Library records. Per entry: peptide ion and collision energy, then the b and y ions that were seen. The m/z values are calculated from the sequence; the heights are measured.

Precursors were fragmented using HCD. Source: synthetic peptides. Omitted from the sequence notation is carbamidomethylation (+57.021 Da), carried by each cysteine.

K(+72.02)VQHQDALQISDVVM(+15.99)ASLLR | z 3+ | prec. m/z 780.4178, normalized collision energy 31
1534.786  3 b13,
1435.718  1 b12,
1347.730  18 y12,
1320.691  5 b11,
1233.659  13 b10,
1219.672  27 y11,
1120.575  53 b9,
1106.587  83 y10,
1020.531  14 y18^2+,
1019.555  65 y9,
992.516  78 b8,
926.467  3 b16^2+,
904.528  39 y8,
879.432  100 b7,
808.395  25 b6,
805.460  47 y7,
767.897  6 b13^2+,
766.429  10 y14^2+,
730.911  2 y13^2+,
718.362  15 b12^2+,
706.392  67 y6,
693.368  10 b5,
617.333  18 b10^2+,
610.339  4 y11^2+,
565.309  13 b4,
560.791  49 b9^2+,
559.356  48 y5,
496.762  34 b8^2+,
488.319  32 y4,
440.220  68 b7^2+,
428.250  18 b3,
404.701  26 b6^2+,
403.234  8 y7^2+,
401.287  19 y3,
347.188  1 b5^2+,
300.192  10 b2,
288.203  17 y2,
175.119  90 y1

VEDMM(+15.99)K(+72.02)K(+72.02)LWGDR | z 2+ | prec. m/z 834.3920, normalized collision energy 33
1439.666  6 y10,
1378.638  11 b10,
1193.598  11 y8,
1046.563  53 y7,
846.447  50 y6,
822.337  4 b6,
646.331  66 y5,
622.221  7 b5,
597.303  5 y8^2+,
533.247  90 y4,
475.186  5 b4,
347.167  100 y3,
344.145  54 b3,
290.146  13 y2,
229.118  35 b2,
175.119  97 y1

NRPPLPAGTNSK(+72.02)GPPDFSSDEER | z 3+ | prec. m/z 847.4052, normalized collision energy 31
1671.845  1 b16,
1435.634  20 y12,
1362.712  13 b13,
1305.691  14 b12,
1235.517  45 y11,
1178.496  43 y10,
1135.532  13 y21^2+,
1105.575  22 b11,
1081.443  54 y9,
1018.543  27 b10,
984.391  8 y8,
953.476  4 b18^2+,
904.500  11 b9,
869.364  41 y7,
836.426  1 b16^2+,
803.452  7 b8,
778.913  1 b15^2+,
761.836  4 y13^2+,
746.431  9 b7,
730.386  13 b14^2+,
722.295  19 y6,
681.860  14 b13^2+,
653.349  11 b12^2+,
635.263  13 y5,
618.262  7 y11^2+,
589.752  100 y10^2+,
578.341  30 b5,
553.291  6 b11^2+,
548.231  1 y4,
541.225  6 y9^2+,
509.775  3 b10^2+,
452.754  1 b9^2+,
433.204  18 y3,
373.719  1 b7^2+,
318.135  3 y5^2+,
304.162  15 y2,
271.151  24 b2,
175.119  20 y1

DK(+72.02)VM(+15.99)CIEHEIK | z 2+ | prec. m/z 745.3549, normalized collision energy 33
835.369  5 b6,
768.425  14 y6,
655.341  19 y5,
562.254  6 b4,
526.298  28 y4,
415.219  37 b3,
389.239  8 y3,
316.150  100 b2,
260.197  18 y2,
147.113  21 y1

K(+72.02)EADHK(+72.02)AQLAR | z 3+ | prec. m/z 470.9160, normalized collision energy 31
1052.501  1 b8,
1010.538  1 y8,
924.442  4 b7,
895.511  3 y7,
853.405  4 b6,
758.452  41 y6,
653.289  19 b5,
605.812  50 y10^2+,
583.296  2 b9^2+,
558.336  100 y5,
541.291  73 y9^2+,
526.754  7 b8^2+,
516.230  9 b4,
505.773  24 y8^2+,
487.299  51 y4,
462.725  16 b7^2+,
448.259  35 y7^2+,
427.206  29 b6^2+,
401.203  5 b3,
379.730  9 y6^2+,
359.240  24 y3,
330.166  22 b2,
327.148  7 b5^2+,
279.672  1 y5^2+,
246.156  20 y2,
175.119  36 y1

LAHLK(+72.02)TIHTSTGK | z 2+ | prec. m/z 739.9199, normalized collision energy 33
1294.711  5 y11,
1157.652  53 y10,
1087.626  6 b9,
1044.568  66 y9,
986.578  11 b8,
849.519  7 b7,
844.452  28 y8,
743.405  9 y7,
736.435  10 b6,
683.378  19 y12^2+,
666.867  4 b12^2+,
647.859  100 y11^2+,
638.356  3 b11^2+,
635.388  16 b5,
630.321  28 y6,
579.330  9 y10^2+,
544.317  4 b9^2+,
493.793  9 b8^2+,
493.262  29 y5,
435.271  19 b4,
392.214  24 y4,
322.187  96 b3,
305.182  17 y3,
204.134  17 y2,
185.128  3 b2,
147.113  16 y1

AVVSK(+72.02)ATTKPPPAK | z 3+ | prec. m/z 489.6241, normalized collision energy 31
1110.652  3 y10,
910.536  38 y9,
839.499  20 y8,
738.451  5 y7,
648.880  45 y12^2+,
637.403  9 y6,
625.361  7 b12^2+,
599.346  43 y11^2+,
557.329  4 b5,
555.830  34 y10^2+,
509.308  60 y5,
455.771  4 y9^2+,
412.255  9 y4,
357.213  2 b4,
315.203  4 y3,
270.181  11 b3,
218.150  14 y2,
171.113  100 b2,
147.113  74 y1

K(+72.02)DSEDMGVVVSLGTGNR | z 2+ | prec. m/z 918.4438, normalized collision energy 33
1635.764  12 y16,
1520.737  24 y15,
1433.705  14 y14,
1304.663  36 y13,
1189.636  44 y12,
1058.595  100 y11,
1001.574  31 y10,
934.382  10 b8,
902.505  93 y9,
803.437  76 y8,
704.369  91 y7,
647.252  16 b5,
617.337  24 y6,
504.252  45 y5,
447.231  8 y4,
403.182  28 b3,
346.183  7 y3,
316.150  48 b2,
175.119  33 y1

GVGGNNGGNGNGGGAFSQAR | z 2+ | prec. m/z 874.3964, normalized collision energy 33
1249.567  16 y14,
1192.545  12 y13,
1135.524  7 y12,
1021.481  36 y11,
964.460  14 y10,
850.417  100 y9,
793.395  39 y8,
736.374  22 y7,
679.352  16 y6,
608.315  32 y5,
461.247  44 y4,
374.215  19 y3,
271.140  5 b4,
246.156  24 y2,
214.119  7 b3,
175.119  43 y1,
157.097  9 b2

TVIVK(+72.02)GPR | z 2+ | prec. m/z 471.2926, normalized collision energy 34
840.530  2 y7,
741.462  100 y6,
628.378  45 y5,
529.309  32 y4,
413.276  3 b4,
371.235  1 y6^2+,
329.193  18 y3,
314.692  3 y5^2+,
314.207  6 b3,
272.172  3 y2,
265.158  1 y4^2+,
201.123  32 b2,
175.119  9 y1

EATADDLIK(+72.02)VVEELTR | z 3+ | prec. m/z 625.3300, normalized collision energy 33
1045.589  50 y8,
845.473  96 y7,
829.394  9 b8,
746.404  100 y6,
716.310  13 b7,
647.336  71 y5,
518.293  34 y4,
389.251  11 y3,
201.087  20 b2,
175.119  38 y1

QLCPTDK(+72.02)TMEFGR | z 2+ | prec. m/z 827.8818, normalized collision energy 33
1253.583  100 y10,
1156.530  16 y9,
1055.483  17 y8,
940.456  29 y7,
740.340  15 y6,
639.292  9 y5,
627.295  13 y10^2+,
578.769  1 y9^2+,
508.251  10 y4,
379.209  14 y3,
242.150  14 b2,
232.140  7 y2,
175.119  14 y1